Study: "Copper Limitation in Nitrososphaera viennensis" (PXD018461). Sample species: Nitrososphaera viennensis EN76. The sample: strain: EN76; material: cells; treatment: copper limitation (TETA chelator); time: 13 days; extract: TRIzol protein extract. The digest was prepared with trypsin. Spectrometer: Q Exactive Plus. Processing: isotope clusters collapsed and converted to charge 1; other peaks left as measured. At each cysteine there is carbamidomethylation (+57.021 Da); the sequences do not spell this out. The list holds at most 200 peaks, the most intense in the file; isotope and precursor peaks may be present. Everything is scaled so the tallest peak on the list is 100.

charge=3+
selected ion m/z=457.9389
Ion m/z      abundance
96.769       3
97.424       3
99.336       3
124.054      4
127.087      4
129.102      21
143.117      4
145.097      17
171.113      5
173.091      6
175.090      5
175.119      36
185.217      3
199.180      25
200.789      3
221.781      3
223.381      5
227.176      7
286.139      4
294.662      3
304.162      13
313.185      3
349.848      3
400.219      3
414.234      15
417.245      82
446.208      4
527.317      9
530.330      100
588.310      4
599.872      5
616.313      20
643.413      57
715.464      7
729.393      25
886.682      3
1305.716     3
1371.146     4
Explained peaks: 175.119 (y(1)) | 304.162 (y(2)) | 417.245 (y(3)) | 530.330 (y(4)) | 643.413 (y(5)) | 446.208 (b(4)) | 616.313 (b(6)) | 729.393 (b(7)) | 400.219 (y(3)-NH3) | 175.090 (a(2)) | 143.117 (int(GL-CO)) | 171.113 (int(GL)) | 199.180 (int(LL-CO)) | 227.176 (int(LL)) | 286.139 (int(DGL)) | 414.234 (int(KDGL))
Proposed peptide: AMKDGLLLLIER - very strong
Mods: none
Precursor mass error: -0.5 ppm
Share of listed intensity explained: 77%
Protein's organism: Nitrososphaera viennensis
Residues the ladder does not order: A1-D4, G5-L6